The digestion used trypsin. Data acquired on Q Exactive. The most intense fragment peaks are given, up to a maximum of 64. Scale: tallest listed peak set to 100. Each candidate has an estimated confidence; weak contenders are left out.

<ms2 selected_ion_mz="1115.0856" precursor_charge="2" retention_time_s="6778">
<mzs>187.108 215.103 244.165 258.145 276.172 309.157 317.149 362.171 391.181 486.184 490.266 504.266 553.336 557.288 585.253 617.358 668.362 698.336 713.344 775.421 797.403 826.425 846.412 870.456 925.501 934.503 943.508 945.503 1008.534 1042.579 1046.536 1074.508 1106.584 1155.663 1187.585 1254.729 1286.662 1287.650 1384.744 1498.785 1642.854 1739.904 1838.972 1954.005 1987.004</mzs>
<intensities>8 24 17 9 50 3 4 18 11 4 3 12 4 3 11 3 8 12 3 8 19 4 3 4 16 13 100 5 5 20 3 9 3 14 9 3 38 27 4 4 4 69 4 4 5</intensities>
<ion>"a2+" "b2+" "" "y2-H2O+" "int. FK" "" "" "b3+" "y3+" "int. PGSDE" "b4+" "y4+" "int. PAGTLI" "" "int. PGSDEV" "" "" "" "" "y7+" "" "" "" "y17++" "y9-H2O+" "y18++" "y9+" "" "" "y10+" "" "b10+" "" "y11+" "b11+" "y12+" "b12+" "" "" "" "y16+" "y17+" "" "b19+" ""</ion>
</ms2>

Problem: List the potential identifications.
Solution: {"DVFKPGSDEVIVPAGTLIDEK": "99%"}

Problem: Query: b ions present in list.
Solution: b2, b3, b4, b10, b11, b12 and b19.

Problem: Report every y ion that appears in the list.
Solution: y3, y4, y7, y9, y10, y11, y12, y16, y17 and y18.

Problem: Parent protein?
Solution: DNA-directed RNA polymerase subunit beta' (rpoC, Q9HWC9), residues 847 to 867.

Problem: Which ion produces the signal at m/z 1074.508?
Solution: At m/z 1074.508 the ion is b10+, which denotes the first 10 residues (DVFKPGSDEV), charge 1+.